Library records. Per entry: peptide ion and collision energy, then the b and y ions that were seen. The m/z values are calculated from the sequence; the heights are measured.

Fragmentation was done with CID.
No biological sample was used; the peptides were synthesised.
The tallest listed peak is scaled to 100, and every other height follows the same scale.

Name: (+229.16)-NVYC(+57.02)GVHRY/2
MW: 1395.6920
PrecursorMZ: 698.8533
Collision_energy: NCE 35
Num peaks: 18
316.1692 4 y5++
338.1823 6 y2
344.2131 21 b1
443.2816 19 b2
475.2412 8 y3
527.2504 4 y8++
530.2658 16 b7++
574.3096 4 y4
606.3448 11 b3
608.3163 100 b8++
631.3311 9 y5
766.3755 6 b4
791.3617 13 y6
823.3970 12 b5
922.4654 34 b6
954.4250 30 y7
1053.4934 16 y8
1059.5243 12 b7

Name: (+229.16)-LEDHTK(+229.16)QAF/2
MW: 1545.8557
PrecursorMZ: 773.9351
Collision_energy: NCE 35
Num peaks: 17
343.2543 8 b1
412.2474 1 y5++
472.2969 14 b2
538.2903 2 y7++
587.3238 100 b3
591.8478 18 b6++
602.8116 2 y8++
655.8771 41 b7++
691.3956 88 b8++
722.4398 12 y4
724.3827 14 b4
823.4875 12 y5
825.4304 4 b5
960.5464 88 y6
1075.5734 15 y7
1182.6884 1 b6
1204.6160 10 y8

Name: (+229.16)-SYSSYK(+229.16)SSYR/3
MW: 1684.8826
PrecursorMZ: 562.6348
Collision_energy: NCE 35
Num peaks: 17
175.1190 16 y1
317.2022 12 b1
338.1823 5 y2
425.2143 7 y3
435.2558 5 y5++
480.2656 9 b2
512.2463 12 y4
516.7874 12 y6++
567.2976 5 b3
587.8290 63 b6++
603.8195 16 y8++
631.3451 42 b7++
654.3297 16 b4
674.8611 98 b8++
685.3511 35 y9++
756.3928 100 b9++
817.3929 5 b5

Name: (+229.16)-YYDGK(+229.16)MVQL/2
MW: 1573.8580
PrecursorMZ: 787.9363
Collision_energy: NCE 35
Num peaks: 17
359.2289 31 y3
393.2336 10 b1
543.3052 14 b5++
556.2969 8 b2
591.8231 2 y8++
608.8254 22 b6++
658.3597 57 b7++
671.3238 100 b3
722.3890 86 b8++
728.3453 8 b4
847.5273 2 y5
904.5488 84 y6
1019.5757 12 y7
1085.6031 2 b5
1182.6390 12 y8
1216.6437 2 b6
1315.7120 4 b7

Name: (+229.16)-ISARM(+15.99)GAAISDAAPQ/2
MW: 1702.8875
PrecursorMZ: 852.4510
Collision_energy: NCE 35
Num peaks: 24
244.1292 9 y2
315.1663 3 y3
343.2543 3 b1
430.2863 1 b2
501.2303 1 y5
502.2814 1 b8++
558.8235 4 b9++
588.2624 1 y6
602.3395 2 b10++
657.4245 3 b4
659.8530 56 b11++
695.3715 20 b12++
730.8901 100 b13++
779.4164 8 b14++
804.4599 1 b5
932.5185 2 b7
1003.5556 3 b8
1116.6396 9 b9
1203.5786 3 y12
1274.6157 1 y13
1318.6986 5 b11
1361.6478 5 y14
1389.7357 5 b12
1460.7728 45 b13

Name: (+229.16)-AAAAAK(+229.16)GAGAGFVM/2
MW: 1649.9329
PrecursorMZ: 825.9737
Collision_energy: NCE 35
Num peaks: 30
301.2073 5 b1
372.2444 6 b2
443.2816 7 b3
500.3212 5 b7++
514.3187 8 b4
524.2537 1 y5
533.7995 1 y9++
535.8398 11 b8++
564.3505 12 b9++
581.2752 1 y6
585.3558 7 b5
599.8691 20 b10++
604.8366 3 y11++
628.3798 31 b11++
640.3552 1 y12++
652.3123 3 y7
675.8737 5 y13++
701.9140 94 b12++
709.3338 30 y8
751.4482 100 b13++
942.6136 8 b6
999.6351 2 b7
1066.5917 4 y9
1070.6722 4 b8
1127.6937 2 b9
1137.6288 4 y10
1198.7308 1 b10
1208.6659 3 y11
1279.7030 3 y12
1350.7401 3 y13

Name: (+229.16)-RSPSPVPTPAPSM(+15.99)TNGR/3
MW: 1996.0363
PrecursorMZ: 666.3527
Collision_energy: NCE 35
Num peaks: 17
389.6793 40 y7++
427.2583 50 b6++
473.3033 50 b2
475.7847 20 b7++
526.3085 90 b8++
572.7744 20 y11++
610.3535 70 b10++
714.3510 30 y14++
778.3512 60 y7
826.4374 10 b14++
849.3883 10 y8
853.5093 100 b6
883.4589 20 b15++
946.4411 60 y9
1047.4888 10 y10
1051.6097 20 b8
1144.5415 30 y11

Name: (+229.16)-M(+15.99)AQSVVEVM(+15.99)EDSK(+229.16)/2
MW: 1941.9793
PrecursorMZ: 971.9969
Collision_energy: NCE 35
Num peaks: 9
463.3078 100 y2
762.4017 25 b5
854.4127 25 y5
861.4702 25 b6
953.4811 25 y6
1082.5237 25 y7
1089.5812 25 b8
1181.5922 25 y8
1480.6862 75 b11

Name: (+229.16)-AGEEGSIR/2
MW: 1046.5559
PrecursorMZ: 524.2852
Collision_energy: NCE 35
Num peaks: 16
175.1190 34 y1
288.2030 5 y2
301.2073 19 b1
345.6745 4 y6++
358.2288 10 b2
374.1852 8 y7++
375.2350 4 y3
432.2565 100 y4
487.2714 89 b3
561.2991 53 y5
616.3140 93 b4
673.3354 23 b5
690.3417 11 y6
747.3632 32 y7
760.3675 70 b6
873.4515 49 b7

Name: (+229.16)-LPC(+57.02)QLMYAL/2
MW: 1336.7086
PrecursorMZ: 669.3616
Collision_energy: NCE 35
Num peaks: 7
343.2543 25 b1
366.2024 33 y3
497.2428 8 y4
841.4803 33 b5
972.5208 100 b6
995.4689 17 y8
1135.5841 25 b7

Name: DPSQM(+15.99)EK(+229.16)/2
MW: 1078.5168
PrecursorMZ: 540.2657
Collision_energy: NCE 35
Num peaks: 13
213.0870 7 b2
300.1190 9 b3
376.2757 52 y1
390.7098 28 y4++
428.1776 34 b4
434.2258 68 y5++
482.7522 59 y6++
505.3183 76 y2
575.2130 22 b5
652.3537 100 y3
704.2556 21 b6
780.4123 14 y4
867.4443 12 y5

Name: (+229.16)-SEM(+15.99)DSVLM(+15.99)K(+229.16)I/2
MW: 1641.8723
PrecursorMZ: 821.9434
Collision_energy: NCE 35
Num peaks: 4
708.3072 100 b4
749.4792 25 y4
756.3961 50 b9++
935.5797 100 y6

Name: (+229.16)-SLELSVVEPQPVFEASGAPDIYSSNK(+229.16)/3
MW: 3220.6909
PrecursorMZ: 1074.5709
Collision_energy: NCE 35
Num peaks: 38
376.2757 5 y1
490.3187 5 y2
559.3289 4 b3
577.3507 18 y3
612.3271 5 y9++
640.8378 4 y10++
664.3827 14 y4
672.4130 5 b4
684.3538 2 y11++
719.8724 2 y12++
759.4450 6 b5
784.3937 2 y13++
827.4460 22 y5
857.9279 5 y14++
858.5134 14 b6
940.5301 4 y6
955.9885 18 y16++
957.5818 50 b7
1055.5570 5 y7
1086.6244 47 b8
1133.0654 34 y19++
1152.6099 100 y8
1182.5997 6 y20++
1183.6771 3 b9
1223.6470 10 y9
1232.1339 2 y21++
1275.6499 3 y22++
1280.6685 18 y10
1311.7357 17 b10
1367.7004 8 y11
1396.7133 1 y24++
1438.7375 4 y12
1507.8569 6 b12
1567.7802 2 y13
1654.9253 3 b13
1714.8485 1 y14
1783.9679 2 b14
1999.0586 1 b17

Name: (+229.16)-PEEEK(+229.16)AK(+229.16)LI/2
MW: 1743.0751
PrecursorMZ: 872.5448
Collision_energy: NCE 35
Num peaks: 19
456.2656 11 b2
515.8730 9 y5++
536.3080 2 b5++
571.8265 3 b6++
580.3943 8 y6++
585.3082 12 b3
602.4438 9 y3
644.9156 10 y7++
673.4810 11 y4
709.4370 1 y8++
714.3508 16 b4
750.4554 100 b7++
806.9975 62 b8++
1030.7389 13 y5
1071.6086 10 b5
1142.6458 10 b6
1159.7815 13 y6
1288.8241 10 y7
1417.8667 1 y8